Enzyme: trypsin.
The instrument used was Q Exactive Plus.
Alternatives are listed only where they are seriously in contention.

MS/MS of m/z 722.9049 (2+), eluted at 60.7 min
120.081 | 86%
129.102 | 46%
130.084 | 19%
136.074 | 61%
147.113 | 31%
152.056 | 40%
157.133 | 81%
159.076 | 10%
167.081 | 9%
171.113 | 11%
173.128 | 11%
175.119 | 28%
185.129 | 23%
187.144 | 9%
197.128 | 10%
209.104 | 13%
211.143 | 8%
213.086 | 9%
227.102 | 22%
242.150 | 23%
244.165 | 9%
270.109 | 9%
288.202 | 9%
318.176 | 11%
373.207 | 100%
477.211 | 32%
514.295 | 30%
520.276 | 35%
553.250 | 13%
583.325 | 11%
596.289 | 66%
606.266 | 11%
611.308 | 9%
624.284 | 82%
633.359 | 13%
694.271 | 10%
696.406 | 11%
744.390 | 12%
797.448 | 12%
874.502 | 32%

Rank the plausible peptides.
ALGTEVIQLFPEK (0.99)

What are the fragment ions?
120.081 Imm-F
129.102 y1-H2O+
130.084 y1-NH3+
147.113 y1+
157.133 a2+
159.076 GT internal
171.113 LG internal
185.129 b2+
227.102 PE internal
242.150 b3+
373.207 y3+
520.276 y4+
633.359 y5+
744.390 y6-NH3+
874.502 y7+